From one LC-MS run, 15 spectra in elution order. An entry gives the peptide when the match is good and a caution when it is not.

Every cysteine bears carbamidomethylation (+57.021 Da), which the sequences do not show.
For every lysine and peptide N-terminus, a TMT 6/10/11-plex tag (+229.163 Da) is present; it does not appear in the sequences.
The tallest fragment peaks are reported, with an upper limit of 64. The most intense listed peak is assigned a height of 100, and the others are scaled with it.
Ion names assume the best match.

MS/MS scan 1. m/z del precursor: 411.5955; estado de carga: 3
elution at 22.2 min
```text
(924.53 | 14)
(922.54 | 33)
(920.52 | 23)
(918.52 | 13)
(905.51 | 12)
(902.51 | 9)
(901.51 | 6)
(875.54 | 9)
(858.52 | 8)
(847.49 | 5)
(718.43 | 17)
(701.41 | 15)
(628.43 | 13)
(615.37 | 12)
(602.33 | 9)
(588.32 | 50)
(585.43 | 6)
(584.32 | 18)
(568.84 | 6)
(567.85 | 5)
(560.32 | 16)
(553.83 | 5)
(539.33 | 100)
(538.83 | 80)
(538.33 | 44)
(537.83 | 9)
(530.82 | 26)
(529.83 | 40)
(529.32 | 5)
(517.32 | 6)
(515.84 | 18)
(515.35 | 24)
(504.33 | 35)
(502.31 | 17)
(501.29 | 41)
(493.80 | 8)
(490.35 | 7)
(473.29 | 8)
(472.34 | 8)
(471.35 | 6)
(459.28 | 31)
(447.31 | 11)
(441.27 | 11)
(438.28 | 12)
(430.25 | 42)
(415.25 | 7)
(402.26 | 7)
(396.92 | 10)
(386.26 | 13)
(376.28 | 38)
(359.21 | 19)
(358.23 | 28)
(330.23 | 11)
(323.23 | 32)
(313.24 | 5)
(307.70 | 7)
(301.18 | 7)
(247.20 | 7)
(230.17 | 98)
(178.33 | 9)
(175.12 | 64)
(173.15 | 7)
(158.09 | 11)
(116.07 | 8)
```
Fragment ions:
- y1-NH3, 158.09
- y1, 175.12
- cleaved tag, 230.17
- y3++, 323.23
- a2, 330.23
- b2, 358.23
- y5++, 438.28
- b3-H2O, 441.27
- b3, 459.28
- b5++, 473.29
- a4, 560.32
- b4, 588.32
- y3-NH3, 628.43
- y5-NH3, 858.52
- y5, 875.54
Best match: AGTEKLR (50%)

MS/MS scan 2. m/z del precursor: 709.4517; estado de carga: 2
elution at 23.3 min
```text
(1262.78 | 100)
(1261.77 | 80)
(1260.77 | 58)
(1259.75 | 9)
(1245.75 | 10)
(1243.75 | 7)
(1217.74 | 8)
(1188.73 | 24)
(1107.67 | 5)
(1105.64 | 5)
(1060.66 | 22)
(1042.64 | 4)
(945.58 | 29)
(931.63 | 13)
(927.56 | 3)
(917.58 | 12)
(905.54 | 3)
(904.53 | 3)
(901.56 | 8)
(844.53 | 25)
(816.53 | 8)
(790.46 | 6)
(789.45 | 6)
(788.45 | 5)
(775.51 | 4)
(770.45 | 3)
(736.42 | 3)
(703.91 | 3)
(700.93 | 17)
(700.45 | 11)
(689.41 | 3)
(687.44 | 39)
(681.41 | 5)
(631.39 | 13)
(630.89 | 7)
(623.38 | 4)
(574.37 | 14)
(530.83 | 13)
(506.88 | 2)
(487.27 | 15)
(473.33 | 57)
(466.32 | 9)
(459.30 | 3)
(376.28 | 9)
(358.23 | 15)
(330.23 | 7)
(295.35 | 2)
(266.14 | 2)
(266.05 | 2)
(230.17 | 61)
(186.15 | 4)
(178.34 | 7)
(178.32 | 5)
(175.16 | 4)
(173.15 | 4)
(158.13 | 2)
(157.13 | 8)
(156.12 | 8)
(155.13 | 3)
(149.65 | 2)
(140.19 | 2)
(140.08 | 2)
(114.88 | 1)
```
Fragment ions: nothing assigned
Best match: no reliable match

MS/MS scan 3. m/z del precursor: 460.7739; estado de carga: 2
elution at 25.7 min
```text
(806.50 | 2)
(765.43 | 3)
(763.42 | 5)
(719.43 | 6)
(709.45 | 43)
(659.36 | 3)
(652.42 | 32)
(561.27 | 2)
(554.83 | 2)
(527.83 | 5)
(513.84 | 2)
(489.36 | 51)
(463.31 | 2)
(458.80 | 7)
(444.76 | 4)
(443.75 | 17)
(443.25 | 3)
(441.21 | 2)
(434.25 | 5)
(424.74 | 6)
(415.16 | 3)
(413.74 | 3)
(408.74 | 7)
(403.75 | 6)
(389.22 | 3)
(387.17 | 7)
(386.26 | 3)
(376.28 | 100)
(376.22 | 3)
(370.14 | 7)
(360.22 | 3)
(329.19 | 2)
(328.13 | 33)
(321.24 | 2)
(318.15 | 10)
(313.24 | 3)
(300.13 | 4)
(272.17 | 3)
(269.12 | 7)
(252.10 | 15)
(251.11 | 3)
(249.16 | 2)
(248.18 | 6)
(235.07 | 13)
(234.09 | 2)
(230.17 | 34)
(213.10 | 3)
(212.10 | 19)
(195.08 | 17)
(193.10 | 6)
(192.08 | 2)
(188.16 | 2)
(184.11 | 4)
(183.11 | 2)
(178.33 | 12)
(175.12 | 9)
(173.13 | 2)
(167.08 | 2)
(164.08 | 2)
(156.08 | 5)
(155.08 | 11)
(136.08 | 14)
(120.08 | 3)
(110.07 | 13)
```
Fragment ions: nothing assigned
Best match: not identified

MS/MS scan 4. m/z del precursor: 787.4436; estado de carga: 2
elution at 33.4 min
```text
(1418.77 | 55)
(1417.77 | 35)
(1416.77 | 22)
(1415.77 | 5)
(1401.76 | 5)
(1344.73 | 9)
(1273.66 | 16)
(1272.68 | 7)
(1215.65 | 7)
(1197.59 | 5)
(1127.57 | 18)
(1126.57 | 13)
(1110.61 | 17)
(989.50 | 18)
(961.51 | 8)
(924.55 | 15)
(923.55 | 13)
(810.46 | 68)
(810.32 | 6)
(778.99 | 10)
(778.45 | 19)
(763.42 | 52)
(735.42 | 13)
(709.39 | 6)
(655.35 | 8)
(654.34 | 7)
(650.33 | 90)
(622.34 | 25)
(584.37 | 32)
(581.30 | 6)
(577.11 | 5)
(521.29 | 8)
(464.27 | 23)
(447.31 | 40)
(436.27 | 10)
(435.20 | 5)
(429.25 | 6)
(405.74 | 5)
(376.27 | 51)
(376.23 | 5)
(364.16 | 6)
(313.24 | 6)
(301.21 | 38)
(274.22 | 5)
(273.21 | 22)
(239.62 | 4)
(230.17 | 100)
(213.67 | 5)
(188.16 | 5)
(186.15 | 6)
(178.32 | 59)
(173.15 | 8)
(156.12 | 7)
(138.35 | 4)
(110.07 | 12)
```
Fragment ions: nothing assigned
Best match: not identified

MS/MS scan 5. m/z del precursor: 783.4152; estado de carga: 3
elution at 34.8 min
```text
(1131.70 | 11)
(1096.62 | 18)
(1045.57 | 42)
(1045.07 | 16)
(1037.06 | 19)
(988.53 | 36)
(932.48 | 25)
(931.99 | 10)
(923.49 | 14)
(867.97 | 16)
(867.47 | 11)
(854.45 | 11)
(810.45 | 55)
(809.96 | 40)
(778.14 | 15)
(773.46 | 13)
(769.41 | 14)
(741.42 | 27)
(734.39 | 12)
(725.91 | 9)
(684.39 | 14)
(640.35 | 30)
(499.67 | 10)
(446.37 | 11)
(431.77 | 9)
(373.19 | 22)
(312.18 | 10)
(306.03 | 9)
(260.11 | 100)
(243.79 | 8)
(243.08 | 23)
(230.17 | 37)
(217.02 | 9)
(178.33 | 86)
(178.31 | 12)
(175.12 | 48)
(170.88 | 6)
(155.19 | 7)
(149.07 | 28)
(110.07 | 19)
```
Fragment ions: nothing assigned
Best match: unidentified

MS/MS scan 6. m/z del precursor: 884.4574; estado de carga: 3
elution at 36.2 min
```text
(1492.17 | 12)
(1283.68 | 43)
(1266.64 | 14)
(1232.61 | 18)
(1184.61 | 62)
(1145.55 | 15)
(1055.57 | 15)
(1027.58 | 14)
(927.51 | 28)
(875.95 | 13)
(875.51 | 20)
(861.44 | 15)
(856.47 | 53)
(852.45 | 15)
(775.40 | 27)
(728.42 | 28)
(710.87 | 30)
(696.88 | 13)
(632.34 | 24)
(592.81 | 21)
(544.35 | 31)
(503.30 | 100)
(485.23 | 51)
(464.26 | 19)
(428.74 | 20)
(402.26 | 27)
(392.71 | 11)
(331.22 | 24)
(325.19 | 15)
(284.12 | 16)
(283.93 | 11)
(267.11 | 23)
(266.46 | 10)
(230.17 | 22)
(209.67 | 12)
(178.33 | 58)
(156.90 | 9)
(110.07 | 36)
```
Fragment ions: nothing assigned
Best match: unassigned

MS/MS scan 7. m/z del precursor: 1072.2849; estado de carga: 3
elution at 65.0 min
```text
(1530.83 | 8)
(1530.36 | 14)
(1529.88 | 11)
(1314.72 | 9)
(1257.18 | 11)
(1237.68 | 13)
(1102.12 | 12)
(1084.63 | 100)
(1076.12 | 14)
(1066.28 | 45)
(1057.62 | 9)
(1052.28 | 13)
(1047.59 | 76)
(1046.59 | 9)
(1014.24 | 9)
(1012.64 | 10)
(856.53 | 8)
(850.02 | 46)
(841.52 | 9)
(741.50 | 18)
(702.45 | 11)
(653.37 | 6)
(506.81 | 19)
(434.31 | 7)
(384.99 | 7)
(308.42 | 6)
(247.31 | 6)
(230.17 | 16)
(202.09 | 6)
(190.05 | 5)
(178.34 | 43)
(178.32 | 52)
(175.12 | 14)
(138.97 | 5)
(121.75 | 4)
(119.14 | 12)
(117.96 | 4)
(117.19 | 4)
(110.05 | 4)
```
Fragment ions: nothing assigned
Best match: unassigned

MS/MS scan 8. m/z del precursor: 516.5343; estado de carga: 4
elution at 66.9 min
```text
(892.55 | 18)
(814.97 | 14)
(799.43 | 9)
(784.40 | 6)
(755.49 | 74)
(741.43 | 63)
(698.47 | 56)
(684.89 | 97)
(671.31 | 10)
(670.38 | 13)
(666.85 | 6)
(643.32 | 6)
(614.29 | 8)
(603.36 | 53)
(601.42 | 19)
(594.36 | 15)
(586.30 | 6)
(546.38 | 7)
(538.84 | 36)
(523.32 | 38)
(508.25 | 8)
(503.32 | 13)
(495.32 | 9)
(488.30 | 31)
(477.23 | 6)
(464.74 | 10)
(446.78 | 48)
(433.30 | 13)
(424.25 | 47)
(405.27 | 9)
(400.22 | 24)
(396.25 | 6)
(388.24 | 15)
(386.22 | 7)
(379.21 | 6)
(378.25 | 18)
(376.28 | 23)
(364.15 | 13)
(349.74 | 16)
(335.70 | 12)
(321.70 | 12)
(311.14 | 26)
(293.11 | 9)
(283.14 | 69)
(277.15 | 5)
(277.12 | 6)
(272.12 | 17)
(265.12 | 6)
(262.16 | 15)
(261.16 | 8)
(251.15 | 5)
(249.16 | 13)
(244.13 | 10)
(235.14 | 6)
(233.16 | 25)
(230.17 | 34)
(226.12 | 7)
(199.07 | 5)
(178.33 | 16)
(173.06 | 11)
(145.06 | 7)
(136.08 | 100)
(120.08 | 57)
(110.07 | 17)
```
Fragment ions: nothing assigned
Best match: unidentified

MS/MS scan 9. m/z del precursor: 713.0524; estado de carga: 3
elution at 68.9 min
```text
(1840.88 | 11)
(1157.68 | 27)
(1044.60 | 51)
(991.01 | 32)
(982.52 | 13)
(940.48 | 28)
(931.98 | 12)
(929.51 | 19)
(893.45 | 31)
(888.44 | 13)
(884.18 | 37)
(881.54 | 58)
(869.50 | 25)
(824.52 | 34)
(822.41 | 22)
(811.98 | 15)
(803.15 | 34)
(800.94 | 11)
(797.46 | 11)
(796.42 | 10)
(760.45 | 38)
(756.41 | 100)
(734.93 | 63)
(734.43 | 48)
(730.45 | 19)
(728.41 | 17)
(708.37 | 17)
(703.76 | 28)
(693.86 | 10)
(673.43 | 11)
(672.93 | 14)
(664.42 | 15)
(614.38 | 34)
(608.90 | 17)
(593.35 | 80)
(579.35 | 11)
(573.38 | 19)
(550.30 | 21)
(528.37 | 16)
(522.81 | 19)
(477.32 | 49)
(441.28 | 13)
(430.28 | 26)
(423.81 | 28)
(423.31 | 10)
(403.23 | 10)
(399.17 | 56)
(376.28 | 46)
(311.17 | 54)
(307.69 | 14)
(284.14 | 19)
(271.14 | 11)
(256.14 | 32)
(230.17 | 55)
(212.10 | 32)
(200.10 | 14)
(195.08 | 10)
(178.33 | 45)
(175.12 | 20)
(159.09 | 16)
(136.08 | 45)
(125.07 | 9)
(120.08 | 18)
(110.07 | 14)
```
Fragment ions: nothing assigned
Best match: unidentified

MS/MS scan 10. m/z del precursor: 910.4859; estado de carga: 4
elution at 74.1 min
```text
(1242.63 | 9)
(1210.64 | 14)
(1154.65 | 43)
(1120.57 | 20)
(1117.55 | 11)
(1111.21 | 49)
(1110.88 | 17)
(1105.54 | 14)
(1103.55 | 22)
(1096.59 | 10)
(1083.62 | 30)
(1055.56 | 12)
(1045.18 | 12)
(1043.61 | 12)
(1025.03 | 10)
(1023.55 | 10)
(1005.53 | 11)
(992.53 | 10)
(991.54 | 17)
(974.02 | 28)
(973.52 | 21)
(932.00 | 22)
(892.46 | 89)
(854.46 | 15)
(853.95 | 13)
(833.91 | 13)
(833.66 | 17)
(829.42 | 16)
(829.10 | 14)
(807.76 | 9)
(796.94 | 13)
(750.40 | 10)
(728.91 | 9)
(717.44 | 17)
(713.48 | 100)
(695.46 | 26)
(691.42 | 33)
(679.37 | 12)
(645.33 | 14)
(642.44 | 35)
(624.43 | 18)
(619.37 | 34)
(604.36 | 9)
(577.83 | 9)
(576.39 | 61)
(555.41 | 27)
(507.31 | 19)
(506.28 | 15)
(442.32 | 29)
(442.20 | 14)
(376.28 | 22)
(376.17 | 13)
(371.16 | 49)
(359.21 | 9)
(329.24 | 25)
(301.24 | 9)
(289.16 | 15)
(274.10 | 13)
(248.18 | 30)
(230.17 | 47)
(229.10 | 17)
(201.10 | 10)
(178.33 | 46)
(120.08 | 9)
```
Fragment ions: nothing assigned
Best match: unassigned

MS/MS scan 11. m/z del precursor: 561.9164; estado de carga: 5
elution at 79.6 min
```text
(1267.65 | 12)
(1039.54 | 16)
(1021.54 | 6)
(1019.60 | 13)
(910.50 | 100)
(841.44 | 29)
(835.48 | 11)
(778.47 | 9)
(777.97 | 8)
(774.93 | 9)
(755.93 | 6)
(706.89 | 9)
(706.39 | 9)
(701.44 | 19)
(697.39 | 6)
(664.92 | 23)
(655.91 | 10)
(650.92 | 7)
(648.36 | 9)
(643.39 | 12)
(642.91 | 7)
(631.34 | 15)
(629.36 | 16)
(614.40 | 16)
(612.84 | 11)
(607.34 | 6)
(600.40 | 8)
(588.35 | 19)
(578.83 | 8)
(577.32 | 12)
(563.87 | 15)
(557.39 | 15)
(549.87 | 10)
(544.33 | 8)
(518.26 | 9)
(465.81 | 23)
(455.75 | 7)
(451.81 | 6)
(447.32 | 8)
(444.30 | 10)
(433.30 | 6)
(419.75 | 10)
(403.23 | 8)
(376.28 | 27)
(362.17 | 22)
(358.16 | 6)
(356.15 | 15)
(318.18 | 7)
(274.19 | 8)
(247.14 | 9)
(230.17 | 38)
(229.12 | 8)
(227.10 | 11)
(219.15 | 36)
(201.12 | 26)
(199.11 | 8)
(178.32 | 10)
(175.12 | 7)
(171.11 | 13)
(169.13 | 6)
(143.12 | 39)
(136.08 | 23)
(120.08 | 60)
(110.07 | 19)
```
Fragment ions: nothing assigned
Best match: unknown

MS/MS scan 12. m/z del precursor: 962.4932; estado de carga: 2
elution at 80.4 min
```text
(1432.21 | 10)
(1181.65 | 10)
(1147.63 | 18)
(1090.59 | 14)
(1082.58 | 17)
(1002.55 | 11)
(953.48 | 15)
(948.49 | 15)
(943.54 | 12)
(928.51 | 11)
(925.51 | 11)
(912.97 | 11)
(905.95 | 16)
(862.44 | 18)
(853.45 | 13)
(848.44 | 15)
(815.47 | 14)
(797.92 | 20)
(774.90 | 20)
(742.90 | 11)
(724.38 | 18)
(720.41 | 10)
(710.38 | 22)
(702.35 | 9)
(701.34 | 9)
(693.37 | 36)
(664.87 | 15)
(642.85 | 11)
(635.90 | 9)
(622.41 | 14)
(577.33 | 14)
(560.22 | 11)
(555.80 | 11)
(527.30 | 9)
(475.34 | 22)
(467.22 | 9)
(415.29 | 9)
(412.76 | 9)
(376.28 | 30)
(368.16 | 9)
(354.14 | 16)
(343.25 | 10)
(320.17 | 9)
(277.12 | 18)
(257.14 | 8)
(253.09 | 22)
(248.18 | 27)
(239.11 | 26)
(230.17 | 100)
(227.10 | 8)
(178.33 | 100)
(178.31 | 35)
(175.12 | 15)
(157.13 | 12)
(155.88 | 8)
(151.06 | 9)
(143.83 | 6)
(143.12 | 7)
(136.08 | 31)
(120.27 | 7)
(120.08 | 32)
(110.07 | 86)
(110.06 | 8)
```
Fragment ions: nothing assigned
Best match: none found

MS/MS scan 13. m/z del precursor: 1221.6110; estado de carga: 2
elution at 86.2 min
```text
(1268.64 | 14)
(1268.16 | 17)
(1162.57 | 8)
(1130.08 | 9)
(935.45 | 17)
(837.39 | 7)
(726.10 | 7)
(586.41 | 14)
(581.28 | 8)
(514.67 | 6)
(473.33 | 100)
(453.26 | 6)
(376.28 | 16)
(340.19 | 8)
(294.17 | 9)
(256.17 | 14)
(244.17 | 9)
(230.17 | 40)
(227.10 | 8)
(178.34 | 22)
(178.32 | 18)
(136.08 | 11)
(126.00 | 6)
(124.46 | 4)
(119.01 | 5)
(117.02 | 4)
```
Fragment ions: nothing assigned
Best match: no reliable match

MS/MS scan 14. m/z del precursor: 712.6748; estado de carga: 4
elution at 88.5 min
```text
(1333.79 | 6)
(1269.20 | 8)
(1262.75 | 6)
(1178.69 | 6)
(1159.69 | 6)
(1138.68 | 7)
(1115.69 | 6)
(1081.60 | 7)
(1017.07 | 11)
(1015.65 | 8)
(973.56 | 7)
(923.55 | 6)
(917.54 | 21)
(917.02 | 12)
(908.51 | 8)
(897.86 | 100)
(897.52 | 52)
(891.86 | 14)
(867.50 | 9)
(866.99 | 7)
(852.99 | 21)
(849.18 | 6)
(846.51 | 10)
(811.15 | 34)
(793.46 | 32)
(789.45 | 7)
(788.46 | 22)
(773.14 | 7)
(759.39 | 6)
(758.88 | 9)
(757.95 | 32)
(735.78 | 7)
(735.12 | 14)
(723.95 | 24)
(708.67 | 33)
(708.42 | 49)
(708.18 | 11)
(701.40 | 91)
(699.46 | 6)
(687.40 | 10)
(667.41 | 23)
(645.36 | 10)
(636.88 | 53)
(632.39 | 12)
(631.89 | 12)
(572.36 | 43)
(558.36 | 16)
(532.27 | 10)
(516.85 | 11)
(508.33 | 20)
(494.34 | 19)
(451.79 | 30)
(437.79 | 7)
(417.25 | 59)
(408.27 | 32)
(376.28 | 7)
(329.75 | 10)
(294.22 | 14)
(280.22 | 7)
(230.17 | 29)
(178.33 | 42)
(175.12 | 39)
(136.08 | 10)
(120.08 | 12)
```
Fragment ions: nothing assigned
Best match: not identified

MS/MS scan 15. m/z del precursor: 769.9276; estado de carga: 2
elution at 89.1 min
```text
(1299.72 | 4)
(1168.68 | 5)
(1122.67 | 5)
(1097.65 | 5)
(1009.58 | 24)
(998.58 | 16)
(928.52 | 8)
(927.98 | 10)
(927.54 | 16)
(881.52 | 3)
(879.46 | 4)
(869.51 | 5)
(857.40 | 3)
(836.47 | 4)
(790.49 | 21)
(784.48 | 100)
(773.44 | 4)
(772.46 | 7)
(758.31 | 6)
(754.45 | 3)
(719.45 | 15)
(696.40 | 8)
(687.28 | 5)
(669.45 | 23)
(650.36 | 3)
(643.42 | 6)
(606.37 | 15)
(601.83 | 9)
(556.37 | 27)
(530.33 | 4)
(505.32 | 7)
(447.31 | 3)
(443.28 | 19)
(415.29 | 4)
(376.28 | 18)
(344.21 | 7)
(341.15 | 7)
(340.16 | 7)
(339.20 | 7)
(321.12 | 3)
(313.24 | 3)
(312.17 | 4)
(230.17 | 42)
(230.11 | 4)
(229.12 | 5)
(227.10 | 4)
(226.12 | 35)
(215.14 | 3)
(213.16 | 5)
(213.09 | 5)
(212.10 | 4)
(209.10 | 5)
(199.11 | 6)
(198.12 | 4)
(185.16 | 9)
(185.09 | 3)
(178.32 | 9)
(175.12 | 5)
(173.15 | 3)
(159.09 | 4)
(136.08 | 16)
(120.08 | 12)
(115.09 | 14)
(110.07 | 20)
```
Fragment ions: nothing assigned
Best match: unidentified
Part of the spectrum fits: NVLLDPQLVPGGGASEMAVAHALTEK (4+, m/z 769.68): y1 376.28, b2 443.28, y2 505.32, b3 556.37, y3 606.37, b4 669.45, y4 719.45, b5 784.48, y5 790.49, y6 927.54, y7 998.58, b7 1009.58, y8 1097.65, b8 1122.67, y10 1299.72

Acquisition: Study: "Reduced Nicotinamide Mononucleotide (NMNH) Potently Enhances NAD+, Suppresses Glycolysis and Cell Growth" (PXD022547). In terms of species, the sample is from Homo sapiens. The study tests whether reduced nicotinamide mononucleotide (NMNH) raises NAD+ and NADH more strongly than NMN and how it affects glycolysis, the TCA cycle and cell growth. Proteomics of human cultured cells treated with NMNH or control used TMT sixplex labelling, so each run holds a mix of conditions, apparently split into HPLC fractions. Recorded for this sample: material: cultured cells. Digest: trypsin. Run on Orbitrap Fusion Lumos, fragmented with HCD.